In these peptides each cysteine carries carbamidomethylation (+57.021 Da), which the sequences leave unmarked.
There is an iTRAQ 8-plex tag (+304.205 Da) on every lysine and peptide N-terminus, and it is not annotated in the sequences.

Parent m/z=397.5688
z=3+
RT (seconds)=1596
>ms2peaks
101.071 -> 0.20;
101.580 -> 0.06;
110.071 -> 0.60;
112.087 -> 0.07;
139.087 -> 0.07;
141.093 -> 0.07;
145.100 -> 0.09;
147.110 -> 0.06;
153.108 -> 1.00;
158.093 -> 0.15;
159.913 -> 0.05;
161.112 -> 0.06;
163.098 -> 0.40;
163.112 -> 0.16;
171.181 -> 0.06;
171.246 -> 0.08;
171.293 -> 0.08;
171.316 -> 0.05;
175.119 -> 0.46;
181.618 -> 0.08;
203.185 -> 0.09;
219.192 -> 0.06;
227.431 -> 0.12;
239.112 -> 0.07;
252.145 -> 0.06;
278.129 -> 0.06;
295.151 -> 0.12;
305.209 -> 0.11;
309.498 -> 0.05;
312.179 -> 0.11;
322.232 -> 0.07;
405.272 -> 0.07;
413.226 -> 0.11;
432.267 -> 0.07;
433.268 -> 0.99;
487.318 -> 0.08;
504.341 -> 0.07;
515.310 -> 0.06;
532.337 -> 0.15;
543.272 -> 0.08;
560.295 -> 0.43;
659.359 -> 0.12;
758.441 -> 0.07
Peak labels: y1 (175.119); y2 (312.179); y3 (413.226); y4 (560.295); y5 (659.359); y6 (758.441); b1 (433.268); b2 (532.337); y1-NH3 (158.093); y2-NH3 (295.151); y4-NH3 (543.272); b2-NH3 (515.310); a1 (405.272); a2 (504.341); internal TH (239.112); Imm-Q (101.071); Imm-H (110.071); Imm-R-NH3 (112.087)
Proposed peptides:
- QVVFTHR (very strong)
PTMs: only the fixed ones
Molecular formula: C47[13C]7H87N16[15N]O13
Monoisotopic mass: 1189.6874 Da
Share of listed intensity explained: 56%
Cleavages seen: 6 of 6
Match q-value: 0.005
Order not shown by the fragments: none

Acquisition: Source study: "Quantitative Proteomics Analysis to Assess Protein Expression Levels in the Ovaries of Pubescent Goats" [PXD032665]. Organism: Capra hircus. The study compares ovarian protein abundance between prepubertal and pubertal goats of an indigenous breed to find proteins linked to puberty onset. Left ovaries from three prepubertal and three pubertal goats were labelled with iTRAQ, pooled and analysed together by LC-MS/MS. Sample conditions: strain: Anhui white goat; material: ovary; itraq mix: prepubertal and pubertal ovaries. The protein sample was treated with trypsin for digestion. The spectra were recorded on Q Exactive HF.